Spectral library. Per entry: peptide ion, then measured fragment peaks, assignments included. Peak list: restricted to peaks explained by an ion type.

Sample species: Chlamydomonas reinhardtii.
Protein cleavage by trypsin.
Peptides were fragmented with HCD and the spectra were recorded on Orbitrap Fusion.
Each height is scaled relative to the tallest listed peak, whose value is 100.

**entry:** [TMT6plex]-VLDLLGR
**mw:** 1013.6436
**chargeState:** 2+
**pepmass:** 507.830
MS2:
ion at 112.087, 4 R-NH3 immonium / ion at 158.093, 11 y1-NH3 / ion at 175.119, 25 y1
ion at 199.181, 1 internal LL-CO / ion at 215.114, 14 y2-NH3 / ion at 227.176, 2 internal LL
ion at 229.119, 3 internal LD / ion at 230.170, 23 whole tag / ion at 232.139, 5 y2
ion at 301.244, 13 a1 / ion at 328.198, 7 y3-NH3 / ion at 329.239, 17 b1
ion at 342.203, 2 internal LDL / ion at 345.225, 3 y3 / ion at 441.279, 2 y4-NH3
ion at 442.326, 7 b2 / ion at 458.309, 83 y4 / ion at 498.825, 6 precursor-H2O++
ion at 557.350, 100 b3 / ion at 573.333, 8 y5 / ion at 642.438, 3 a4
ion at 670.435, 54 b4 / ion at 686.420, 29 y6 / ion at 755.521, 3 a5
ion at 783.521, 28 b5 / ion at 840.535, 19 b6
Probability correct: 90%
Lower-ranked matches: [TMT6plex]-VIDLIGR: 10%